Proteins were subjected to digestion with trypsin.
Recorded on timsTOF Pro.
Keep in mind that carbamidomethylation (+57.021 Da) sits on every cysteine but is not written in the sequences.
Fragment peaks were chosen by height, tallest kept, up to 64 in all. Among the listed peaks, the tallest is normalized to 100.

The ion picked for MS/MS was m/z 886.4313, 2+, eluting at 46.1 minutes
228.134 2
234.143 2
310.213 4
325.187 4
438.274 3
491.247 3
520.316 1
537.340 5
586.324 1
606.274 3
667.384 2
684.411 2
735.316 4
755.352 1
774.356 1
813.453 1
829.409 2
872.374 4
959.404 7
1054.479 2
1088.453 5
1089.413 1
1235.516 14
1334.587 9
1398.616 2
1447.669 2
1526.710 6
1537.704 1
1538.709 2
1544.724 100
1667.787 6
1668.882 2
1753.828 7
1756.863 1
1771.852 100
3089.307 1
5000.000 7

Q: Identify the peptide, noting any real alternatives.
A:
#1 NLPLVFESHEDQESK, almost certain, 99%

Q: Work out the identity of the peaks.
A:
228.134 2 b2
234.143 2 y2
310.213 4 PLV internal
325.187 4 b3
438.274 3 b4
491.247 3 y4
520.316 1 b5-NH3
537.340 5 b5
586.324 1 PLVFE internal
606.274 3 y5
667.384 2 b6-NH3
684.411 2 b6
735.316 4 y6
755.352 1 ?
774.356 1 ?
813.453 1 b7
829.409 2 y14++
872.374 4 y7
959.404 7 y8
1054.479 2 ?
1088.453 5 y9
1089.413 1 ?
1235.516 14 y10
1334.587 9 y11
1398.616 2 ?
1447.669 2 y12
1526.710 6 y13-H2O
1537.704 1 ?
1538.709 2 b13
1544.724 100 y13
1667.787 6 ?
1668.882 2 ?
1753.828 7 ?
1756.863 1 ?
1771.852 100 prec
3089.307 1 ?
5000.000 7 ?

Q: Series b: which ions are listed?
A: b2, b3, b4, b5, b6, b7 and b13.

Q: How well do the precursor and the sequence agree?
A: Computed m/z 886.4285, giving +3.2 ppm error.

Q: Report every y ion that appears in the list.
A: y2, y4, y5, y6, y7, y8, y9, y10, y11, y12, y13 and y14.